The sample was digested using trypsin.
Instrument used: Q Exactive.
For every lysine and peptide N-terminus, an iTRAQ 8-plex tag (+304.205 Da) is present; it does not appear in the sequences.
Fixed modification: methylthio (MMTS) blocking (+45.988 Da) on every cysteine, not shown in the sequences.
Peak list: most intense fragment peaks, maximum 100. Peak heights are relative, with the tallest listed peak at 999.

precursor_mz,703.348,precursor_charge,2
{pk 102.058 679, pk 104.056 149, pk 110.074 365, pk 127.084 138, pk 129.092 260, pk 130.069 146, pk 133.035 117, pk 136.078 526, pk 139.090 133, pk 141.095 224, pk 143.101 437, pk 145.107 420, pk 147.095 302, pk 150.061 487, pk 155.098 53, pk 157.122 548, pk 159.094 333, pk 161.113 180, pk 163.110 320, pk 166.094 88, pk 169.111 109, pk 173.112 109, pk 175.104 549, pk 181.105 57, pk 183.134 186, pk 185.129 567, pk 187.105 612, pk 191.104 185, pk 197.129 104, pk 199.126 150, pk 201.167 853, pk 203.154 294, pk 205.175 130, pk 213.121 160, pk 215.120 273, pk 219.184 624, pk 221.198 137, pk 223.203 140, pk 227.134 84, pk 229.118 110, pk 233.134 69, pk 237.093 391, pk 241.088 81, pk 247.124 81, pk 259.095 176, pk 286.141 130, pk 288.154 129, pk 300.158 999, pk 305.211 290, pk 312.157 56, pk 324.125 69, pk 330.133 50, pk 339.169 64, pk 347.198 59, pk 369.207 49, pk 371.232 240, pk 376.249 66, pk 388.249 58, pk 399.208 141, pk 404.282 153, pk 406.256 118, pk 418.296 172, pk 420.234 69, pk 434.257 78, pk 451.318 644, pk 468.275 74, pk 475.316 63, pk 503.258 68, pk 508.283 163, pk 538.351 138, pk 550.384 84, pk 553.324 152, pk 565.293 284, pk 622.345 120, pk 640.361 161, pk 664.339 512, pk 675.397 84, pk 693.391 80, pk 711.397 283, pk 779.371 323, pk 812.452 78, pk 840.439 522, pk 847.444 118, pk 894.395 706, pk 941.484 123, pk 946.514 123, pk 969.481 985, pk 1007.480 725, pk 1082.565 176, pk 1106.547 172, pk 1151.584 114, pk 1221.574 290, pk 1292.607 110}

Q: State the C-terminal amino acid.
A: Methionine (M).

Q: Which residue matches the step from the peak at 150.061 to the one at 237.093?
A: The match is serine (S): gap 87.032, residue mass 87.032.

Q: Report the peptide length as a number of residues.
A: It contains 10 residues.

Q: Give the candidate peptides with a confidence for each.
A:
  TFSAEEISSM	almost certain, 99%

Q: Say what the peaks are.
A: 150.061 -> y1, 237.093 -> y2, 305.211 -> whole tag, 324.125 -> y3, 406.256 -> b1, 553.324 -> b2, 622.345 -> b3-18, 640.361 -> b3, 693.391 -> b4-18, 711.397 -> b4, 840.439 -> b5, 941.484 -> a6, 969.481 -> b6, 1082.565 -> b7, 1151.584 -> b8-18

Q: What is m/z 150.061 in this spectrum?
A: The signal at m/z 150.061 corresponds to y1, namely the last residue (M), charge 1+.

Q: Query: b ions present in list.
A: b1, b2, b3, b4, b5, b6 and b7.